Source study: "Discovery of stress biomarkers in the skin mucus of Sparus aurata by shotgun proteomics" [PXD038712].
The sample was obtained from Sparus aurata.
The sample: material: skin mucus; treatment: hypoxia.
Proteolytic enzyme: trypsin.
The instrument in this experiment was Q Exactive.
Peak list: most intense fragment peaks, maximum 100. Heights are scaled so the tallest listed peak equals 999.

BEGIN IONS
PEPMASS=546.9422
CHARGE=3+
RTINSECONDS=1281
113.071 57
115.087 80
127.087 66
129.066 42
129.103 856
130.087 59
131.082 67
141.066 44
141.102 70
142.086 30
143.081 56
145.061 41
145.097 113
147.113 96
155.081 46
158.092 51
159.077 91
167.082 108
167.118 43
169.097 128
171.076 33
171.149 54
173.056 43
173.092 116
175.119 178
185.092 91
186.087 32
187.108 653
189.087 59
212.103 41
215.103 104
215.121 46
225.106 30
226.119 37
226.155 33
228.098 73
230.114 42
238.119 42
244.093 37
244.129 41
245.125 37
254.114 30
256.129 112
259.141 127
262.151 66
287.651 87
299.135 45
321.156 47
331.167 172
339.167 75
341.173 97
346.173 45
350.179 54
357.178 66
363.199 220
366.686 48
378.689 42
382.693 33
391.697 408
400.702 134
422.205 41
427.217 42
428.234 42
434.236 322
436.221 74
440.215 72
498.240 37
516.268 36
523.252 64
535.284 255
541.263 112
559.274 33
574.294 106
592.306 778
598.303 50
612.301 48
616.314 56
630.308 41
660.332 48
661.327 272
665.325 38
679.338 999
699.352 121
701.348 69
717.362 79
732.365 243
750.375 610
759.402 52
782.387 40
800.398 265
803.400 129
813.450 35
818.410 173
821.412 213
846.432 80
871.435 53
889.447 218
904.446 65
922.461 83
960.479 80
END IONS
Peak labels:
y1 175.12
y2 262.15
y3 363.20
y4 434.24
y5 535.28
y6 592.31
y7 679.34
y8 750.38
y9 821.41
y10 922.46
b4 428.23
b6 616.31
b7 717.36
b8 818.41
b9 889.45
b10 960.48
y1-NH3 158.09
y2-NH3 245.13
y3-NH3 346.17
y5-H2O²⁺ 259.14
y6-H2O 574.29
y6-H2O²⁺ 287.65
y7-H2O 661.33
y7-H2O²⁺ 331.17
y8-H2O 732.37
y8-H2O²⁺ 366.69
y9-H2O 803.40
y10-H2O 904.45
b5-NH3 498.24
b6-H2O 598.30
b7-H2O 699.35
b7-H2O²⁺ 350.18
b8-H2O 800.40
b8-H2O²⁺ 400.70
b9-H2O 871.44
b9-H2O²⁺ 436.22
precursor-NH3³⁺ 541.26
int AA-CO 115.09
int AS-CO 131.08
int AS-H2O 141.07
int PA-CO 141.10
int AA 143.08
int SG 145.06
int TA-CO 145.10
int TA-H2O 155.08
int AS 159.08
int PA 169.10
int ST-H2O 171.08
int TA 173.09
int ST 189.09
int AAS-H2O 212.10
int TAA-H2O 226.12
int AAS 230.11
int PAS-H2O 238.12
int TAA 244.13
int PAS 256.13
int PAST 357.18
int PASTTT 559.27
Rank 1: KMPASTTTAASGTATSR
Posterior probability: 99%
Modified residues: none; Monoisotopic mass: 1637.8043 Da; Mass error: +0.3 ppm; Matched intensity: 66%; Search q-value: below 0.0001; From protein: Eukaryotic translation initiation factor 3 subunit L (EIF3L, A0A671XP63); Location: 545-561; Observed mass: 1637.805 Da; Residues the ladder does not order: K1-A4, S5-T6